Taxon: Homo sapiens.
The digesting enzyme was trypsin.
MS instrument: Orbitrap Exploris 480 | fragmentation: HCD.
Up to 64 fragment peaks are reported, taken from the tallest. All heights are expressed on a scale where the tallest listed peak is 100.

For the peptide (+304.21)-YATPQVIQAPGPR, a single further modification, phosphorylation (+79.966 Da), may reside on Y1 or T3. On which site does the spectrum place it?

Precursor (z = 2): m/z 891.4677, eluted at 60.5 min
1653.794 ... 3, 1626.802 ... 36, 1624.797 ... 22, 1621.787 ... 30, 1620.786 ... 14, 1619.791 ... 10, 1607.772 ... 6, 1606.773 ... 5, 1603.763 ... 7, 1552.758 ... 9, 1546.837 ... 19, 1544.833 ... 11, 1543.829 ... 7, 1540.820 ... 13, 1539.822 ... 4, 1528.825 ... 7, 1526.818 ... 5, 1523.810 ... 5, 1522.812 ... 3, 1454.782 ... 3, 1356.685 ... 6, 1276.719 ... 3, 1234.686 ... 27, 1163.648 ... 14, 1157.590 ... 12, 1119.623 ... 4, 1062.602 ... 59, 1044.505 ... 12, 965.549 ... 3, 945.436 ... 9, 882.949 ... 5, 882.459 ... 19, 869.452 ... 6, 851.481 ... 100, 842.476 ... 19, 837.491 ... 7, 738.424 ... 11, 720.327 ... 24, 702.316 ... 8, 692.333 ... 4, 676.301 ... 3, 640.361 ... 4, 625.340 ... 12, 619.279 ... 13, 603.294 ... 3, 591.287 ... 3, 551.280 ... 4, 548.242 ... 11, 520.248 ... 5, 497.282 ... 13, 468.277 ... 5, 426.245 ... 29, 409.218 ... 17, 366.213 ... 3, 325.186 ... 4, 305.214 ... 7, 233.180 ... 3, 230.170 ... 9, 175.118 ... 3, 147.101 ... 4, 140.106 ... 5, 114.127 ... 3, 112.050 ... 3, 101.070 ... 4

The modification is on Y1: (+304.21)-Y(+79.97)ATPQVIQAPGPR. On the basis of b2 at 619.279, y11 at 1163.648 and y12 at 1234.686, the site that fits is Y1, not T3.

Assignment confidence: 0.99
Marked peaks: y10 at 1062.602 | y4 at 426.245 | y12 at 1234.686 | b3 at 720.327 | precursor-H3PO4^2 at 842.476 | precursor-H2O^2 at 882.459 | y4-NH3 at 409.218 | y11 at 1163.648 | y5 at 497.282 | b2 at 619.279 | b6 at 1044.505 | y6 at 625.340 | b7 at 1157.590 | b1 at 548.242 | y7 at 738.424 | b5 at 945.436 | b3-H2O at 702.316 | y8 at 837.491 | cleaved tag at 305.214 | b9 at 1356.685 | a1 at 520.248 | precursor-NH3^2 at 882.949 | a3 at 692.333 | int PQV at 325.186 | Imm-Q at 101.070 | y9 at 965.549 | a2 at 591.287 | y1 at 175.118